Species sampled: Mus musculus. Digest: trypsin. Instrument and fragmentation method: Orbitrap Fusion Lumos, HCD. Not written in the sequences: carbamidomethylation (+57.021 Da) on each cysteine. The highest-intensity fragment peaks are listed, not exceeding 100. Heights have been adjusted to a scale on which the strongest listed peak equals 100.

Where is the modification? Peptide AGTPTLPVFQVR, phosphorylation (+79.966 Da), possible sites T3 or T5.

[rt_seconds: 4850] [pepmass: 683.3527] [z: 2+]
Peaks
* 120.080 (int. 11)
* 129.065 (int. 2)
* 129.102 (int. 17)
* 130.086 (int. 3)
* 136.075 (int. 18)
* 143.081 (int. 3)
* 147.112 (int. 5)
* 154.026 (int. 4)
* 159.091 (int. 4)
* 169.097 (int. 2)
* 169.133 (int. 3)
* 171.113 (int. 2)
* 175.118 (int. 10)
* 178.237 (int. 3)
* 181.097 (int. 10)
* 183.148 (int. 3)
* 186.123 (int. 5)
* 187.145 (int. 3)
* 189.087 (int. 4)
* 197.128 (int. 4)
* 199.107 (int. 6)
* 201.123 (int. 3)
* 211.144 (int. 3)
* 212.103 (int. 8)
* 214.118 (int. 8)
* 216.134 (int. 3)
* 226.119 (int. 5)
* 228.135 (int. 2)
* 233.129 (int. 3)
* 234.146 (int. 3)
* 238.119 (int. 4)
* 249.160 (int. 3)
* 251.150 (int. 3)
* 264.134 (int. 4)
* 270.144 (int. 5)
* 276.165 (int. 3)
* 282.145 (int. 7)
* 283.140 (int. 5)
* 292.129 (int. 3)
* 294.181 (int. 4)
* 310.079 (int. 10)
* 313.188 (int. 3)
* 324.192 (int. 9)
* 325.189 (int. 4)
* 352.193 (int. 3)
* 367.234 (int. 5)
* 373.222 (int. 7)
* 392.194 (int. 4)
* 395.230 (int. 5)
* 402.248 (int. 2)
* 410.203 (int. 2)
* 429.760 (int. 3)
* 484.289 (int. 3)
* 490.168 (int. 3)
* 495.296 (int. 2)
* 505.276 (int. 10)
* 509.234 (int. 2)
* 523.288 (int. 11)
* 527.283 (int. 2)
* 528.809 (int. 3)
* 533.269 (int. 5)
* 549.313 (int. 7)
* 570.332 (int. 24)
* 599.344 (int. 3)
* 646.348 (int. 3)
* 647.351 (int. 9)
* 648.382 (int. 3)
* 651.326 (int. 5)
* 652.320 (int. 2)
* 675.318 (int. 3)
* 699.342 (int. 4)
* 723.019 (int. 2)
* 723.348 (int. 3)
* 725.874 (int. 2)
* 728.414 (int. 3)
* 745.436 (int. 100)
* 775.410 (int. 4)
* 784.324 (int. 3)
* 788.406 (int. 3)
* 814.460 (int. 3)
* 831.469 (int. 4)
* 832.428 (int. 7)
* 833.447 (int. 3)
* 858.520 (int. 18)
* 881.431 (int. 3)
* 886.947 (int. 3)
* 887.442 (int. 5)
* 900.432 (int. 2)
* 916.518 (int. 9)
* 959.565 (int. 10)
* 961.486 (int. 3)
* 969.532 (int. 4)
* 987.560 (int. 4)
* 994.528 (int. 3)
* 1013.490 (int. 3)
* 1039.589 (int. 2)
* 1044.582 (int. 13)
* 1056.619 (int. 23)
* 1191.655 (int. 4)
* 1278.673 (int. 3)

The site is T3: AGT(+79.97)PTLPVFQVR. Take b3 at 310.079, y8 at 959.565 and y9 at 1056.619: this evidence fits T3 and not T5.

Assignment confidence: 0.99
What each peak is:
  120.080 immonium F
  129.065 b2
  169.133 int(PV-CO)
  171.113 int(PT-CO)
  175.118 y1
  181.097 int(PT-H2O)
  183.148 int(LP-CO)
  197.128 int(PV)
  199.107 int(PT)
  211.144 int(LP)
  212.103 b3-H3PO4
  228.135 int(QV)
  310.079 b3
  373.222 y6++
  402.248 y3
  410.203 b5-H3PO4
  429.760 y7++
  490.168 b5-H2O
  523.288 b6-H3PO4
  528.809 y9++
  549.313 y4
  570.332 y10-H3PO4++
  648.382 y5
  728.414 y6-NH3
  745.436 y6
  858.520 y7
  959.565 y8
  994.528 b10-H3PO4
  1039.589 y9-NH3
  1056.619 y9